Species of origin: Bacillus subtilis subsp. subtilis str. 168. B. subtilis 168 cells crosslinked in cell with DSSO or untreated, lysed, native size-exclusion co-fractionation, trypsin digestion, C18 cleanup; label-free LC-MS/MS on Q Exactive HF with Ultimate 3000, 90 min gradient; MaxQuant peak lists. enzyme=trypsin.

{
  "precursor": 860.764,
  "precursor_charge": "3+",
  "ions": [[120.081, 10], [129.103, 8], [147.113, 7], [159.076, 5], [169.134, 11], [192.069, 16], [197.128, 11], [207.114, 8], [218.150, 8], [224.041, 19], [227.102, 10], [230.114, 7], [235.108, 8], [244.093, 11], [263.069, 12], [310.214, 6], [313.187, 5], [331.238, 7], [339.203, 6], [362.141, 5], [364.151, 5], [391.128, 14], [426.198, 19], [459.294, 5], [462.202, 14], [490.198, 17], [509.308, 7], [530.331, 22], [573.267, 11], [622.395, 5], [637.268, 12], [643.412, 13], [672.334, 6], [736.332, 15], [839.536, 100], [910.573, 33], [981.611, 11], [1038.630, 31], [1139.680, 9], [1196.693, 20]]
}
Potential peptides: {"GADM[Oxidation]VFVTAGM[Oxidation]GGGTGTGAAPVIAQIAK": 0.99}
Chemical formula: C110H182N30O37S2
Matched intensity: 88%
Species: Bacillus subtilis
Order not shown by the fragments: G1-D3, T8-T15, P21-V22
Assigned peaks:
* 120.081 = Imm-F
* 129.103 = y1-H2O
* 147.113 = y1
* 159.076 = int. GT
* 169.134 = int. PV-CO
* 197.128 = int. PV
* 218.150 = y2
* 230.114 = int. TAG
* 244.093 = b3
* 263.069 = int. DM[Oxidation]
* 310.214 = int. PVI
* 313.187 = int. IAQ
* 331.238 = y3
* 339.203 = int. AAPV
* 362.141 = int. DM[Oxidation]V
* 391.128 = b4
* 426.198 = b5-CH4SO
* 459.294 = y4
* 462.202 = a5
* 490.198 = b5
* 509.308 = int. PVIAQ
* 530.331 = y5
* 573.267 = b6-CH4SO
* 622.395 = int. PVIAQI
* 637.268 = b6
* 643.412 = y6
* 672.334 = b7-CH4SO
* 736.332 = b7
* 839.536 = y8
* 910.573 = y9
* 981.611 = y10
* 1038.630 = y11
* 1139.680 = y12
* 1196.693 = y13